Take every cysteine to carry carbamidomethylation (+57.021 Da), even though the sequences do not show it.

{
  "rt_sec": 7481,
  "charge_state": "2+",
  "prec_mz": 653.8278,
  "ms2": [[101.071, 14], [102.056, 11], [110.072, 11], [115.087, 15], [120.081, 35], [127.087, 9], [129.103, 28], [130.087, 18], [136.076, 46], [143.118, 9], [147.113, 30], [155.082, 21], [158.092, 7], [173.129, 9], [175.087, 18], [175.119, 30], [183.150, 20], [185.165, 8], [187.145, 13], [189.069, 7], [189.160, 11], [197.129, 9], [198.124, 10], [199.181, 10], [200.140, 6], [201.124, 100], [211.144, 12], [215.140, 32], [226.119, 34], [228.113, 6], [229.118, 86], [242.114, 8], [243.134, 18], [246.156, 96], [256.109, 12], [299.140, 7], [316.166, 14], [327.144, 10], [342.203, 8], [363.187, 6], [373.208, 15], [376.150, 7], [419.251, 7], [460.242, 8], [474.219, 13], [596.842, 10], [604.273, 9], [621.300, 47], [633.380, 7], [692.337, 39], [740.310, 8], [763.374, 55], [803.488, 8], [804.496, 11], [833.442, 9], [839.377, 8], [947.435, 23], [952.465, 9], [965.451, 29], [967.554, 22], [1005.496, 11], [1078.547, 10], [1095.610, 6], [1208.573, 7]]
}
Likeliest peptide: DLLW[+15.9949]AAPYDAR
Match confidence: high
Modified residues: oxidation on W4
Calculated monoisotopic mass: 1305.6354 Da
Precursor error: +4.4 ppm
Matched intensity: 49%
Bonds covered: 7 of 10
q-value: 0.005
Source protein: Cytochrome oxidase c subunit VIb (cox-6b, Q9BL34)
Position in protein: 46-56
Taxon: Caenorhabditis elegans
Observed mass: 1305.641 Da
Residues whose order the peaks leave open: D1-L2, P7-D9
Annotation: 201.124 = a2, 246.156 = y2, 229.118 = b2, 763.374 = y7, 621.300 = y5, 136.076 = imm(Y), 692.337 = y6, 175.119 = y1, 965.451 = y8, 947.435 = y8-H2O, 316.166 = int(LW[+15.9949]), 474.219 = y8-H2O++, 604.273 = y5-NH3, 342.203 = b3, 376.150 = int(PYD), 158.092 = y1-NH3

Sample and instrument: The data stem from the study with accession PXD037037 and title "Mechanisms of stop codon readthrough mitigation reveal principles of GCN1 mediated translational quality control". The study covers Caenorhabditis elegans and Homo sapiens. Enzymatic digestion was performed using trypsin. Setup: Q Exactive HF, HCD.